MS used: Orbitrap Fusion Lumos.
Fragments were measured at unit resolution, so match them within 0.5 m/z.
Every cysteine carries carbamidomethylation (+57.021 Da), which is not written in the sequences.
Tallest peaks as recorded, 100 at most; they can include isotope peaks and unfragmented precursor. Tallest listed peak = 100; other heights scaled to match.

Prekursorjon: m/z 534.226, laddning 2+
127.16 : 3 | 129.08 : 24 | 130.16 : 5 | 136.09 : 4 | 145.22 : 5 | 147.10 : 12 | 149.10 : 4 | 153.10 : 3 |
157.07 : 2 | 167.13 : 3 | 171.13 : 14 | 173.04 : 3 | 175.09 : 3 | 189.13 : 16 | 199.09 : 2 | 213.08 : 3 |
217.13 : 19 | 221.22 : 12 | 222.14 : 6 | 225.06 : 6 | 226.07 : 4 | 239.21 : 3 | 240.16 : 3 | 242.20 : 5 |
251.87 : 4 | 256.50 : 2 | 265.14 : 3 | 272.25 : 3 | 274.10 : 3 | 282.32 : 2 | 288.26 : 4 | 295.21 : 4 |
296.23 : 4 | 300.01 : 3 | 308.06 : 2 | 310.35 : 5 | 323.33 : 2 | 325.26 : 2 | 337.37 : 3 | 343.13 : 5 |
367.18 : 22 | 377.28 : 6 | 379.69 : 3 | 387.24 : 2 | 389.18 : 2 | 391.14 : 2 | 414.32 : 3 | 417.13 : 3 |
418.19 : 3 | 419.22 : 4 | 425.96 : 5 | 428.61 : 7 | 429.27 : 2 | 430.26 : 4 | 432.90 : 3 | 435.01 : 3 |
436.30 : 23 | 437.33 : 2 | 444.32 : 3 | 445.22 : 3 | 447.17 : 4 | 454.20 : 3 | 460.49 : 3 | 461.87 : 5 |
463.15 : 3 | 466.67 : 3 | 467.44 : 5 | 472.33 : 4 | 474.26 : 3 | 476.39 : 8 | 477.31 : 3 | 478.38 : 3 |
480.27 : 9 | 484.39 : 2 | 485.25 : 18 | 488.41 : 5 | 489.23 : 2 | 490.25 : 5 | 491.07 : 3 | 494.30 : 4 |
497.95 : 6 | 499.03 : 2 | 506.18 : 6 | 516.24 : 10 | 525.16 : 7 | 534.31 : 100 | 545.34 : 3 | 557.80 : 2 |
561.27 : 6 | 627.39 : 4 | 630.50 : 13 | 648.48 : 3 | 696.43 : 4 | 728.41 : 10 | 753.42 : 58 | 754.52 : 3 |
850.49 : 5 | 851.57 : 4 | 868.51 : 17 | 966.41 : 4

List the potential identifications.
TDGS[Phospho]FIGYK, 99%

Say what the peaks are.
129.08 is y1-H2O | 136.09 is imm(Y) | 147.10 is y1 | 189.13 is a2 | 199.09 is b2-H2O | 217.13 is b2 | 274.10 is b3 | 310.35 is y2 | 343.13 is b4-H3PO4 | 367.18 is y3 | 377.28 is y7-H3PO4^2+ | 480.27 is y4 | 485.25 is precursor-H3PO4^2+ | 490.25 is b5-H3PO4 | 525.16 is precursor-H2O^2+ | 627.39 is y5 | 696.43 is y6-H3PO4 | 753.42 is y7-H3PO4 | 754.52 is y7-H3PO4 M+1 | 868.51 is y8-H3PO4 | 966.41 is y8

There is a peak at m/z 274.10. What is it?
The signal at m/z 274.10 corresponds to b3, namely the first 3 residues (TDG), charge 1+.

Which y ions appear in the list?
y1, y2, y3, y4, y5 and y8.